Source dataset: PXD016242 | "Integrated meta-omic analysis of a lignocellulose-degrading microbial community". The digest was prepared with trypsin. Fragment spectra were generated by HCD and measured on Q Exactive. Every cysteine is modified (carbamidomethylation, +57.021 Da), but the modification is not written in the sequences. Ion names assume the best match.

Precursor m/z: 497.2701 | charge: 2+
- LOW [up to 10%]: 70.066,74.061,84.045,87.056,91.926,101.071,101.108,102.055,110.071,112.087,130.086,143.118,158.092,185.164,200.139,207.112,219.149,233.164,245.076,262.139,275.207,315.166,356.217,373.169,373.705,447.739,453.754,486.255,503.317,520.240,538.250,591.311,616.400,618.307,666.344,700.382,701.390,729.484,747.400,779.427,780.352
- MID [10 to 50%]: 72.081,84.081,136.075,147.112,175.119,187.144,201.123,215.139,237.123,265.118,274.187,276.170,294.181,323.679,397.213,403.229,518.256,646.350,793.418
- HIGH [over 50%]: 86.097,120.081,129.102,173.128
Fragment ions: 173.128 [a2], 120.081 [imm F], 86.097 [imm L/I], 201.123 [b2], 793.418 [y6], 518.256 [y4], 84.081 [imm K-NH3], 646.350 [y5], 274.187 [y2], 72.081 [imm V], 397.213 [y6++], 175.119 [y1], 403.229 [y3], 323.679 [y5++], 276.170 [internal-FK], 315.166 [y5-NH3++], 373.169 [internal-KDE], 453.754 [y7++], 158.092 [y1-NH3], 102.055 [imm E], 520.240 [internal-FKDE], 112.087 [imm R-NH3], 84.045 [imm E-H2O], 245.076 [internal-DE], 101.108 [imm K], 591.311 [b5]
Sequence: SLFKDEVR (confident, 99%)
PTMs: none
Molecular formula: C44H72N12O14
Monoisotopic mass: 992.5291 Da
Error: -3.5 ppm
Share of listed intensity explained: 62%
Protein: GMP synthase [glutamine-hydrolyzing] (guaA, A3DCD4)
Protein positions: 364-371
Order not shown by the fragments: none